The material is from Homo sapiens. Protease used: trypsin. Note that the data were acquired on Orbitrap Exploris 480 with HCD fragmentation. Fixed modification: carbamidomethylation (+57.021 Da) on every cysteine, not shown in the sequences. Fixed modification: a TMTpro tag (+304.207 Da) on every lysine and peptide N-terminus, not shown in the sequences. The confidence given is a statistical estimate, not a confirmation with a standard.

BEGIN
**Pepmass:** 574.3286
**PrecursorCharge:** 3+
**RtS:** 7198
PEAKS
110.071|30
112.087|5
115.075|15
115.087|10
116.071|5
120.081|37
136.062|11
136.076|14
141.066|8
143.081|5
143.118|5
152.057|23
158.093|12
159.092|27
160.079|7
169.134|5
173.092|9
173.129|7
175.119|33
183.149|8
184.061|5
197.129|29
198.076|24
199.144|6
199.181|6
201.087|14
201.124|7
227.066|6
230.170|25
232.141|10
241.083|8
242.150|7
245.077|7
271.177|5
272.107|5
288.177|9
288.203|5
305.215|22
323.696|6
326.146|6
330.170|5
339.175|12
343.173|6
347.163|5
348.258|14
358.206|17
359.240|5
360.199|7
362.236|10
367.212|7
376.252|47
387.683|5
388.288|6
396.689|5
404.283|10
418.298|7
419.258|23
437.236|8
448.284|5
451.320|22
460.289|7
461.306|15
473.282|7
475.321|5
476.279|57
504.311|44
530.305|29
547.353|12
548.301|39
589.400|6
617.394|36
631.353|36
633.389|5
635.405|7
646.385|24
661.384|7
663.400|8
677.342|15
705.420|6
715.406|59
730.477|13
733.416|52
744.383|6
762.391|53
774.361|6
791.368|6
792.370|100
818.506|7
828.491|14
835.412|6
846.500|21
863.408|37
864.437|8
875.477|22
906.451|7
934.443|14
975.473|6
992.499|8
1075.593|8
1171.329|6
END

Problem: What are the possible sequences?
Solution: GNVASLIMTGLQGR (prob. 0.99)

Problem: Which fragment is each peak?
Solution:
* 112.087 = Imm-R-NH3
* 158.093 = y1-NH3
* 175.119 = y1
* 232.141 = y2
* 305.215 = intact tag
* 343.173 = y3-NH3
* 360.199 = y3
* 362.236 = b1
* 448.284 = a2
* 473.282 = y4
* 476.279 = b2
* 530.305 = y5
* 547.353 = a3
* 631.353 = y6
* 646.385 = b4
* 705.420 = a5
* 715.406 = b5-H2O
* 733.416 = b5
* 744.383 = y7-H2O
* 762.391 = y7
* 818.506 = a6
* 828.491 = b6-H2O
* 846.500 = b6
* 875.477 = y8
* 1075.593 = y10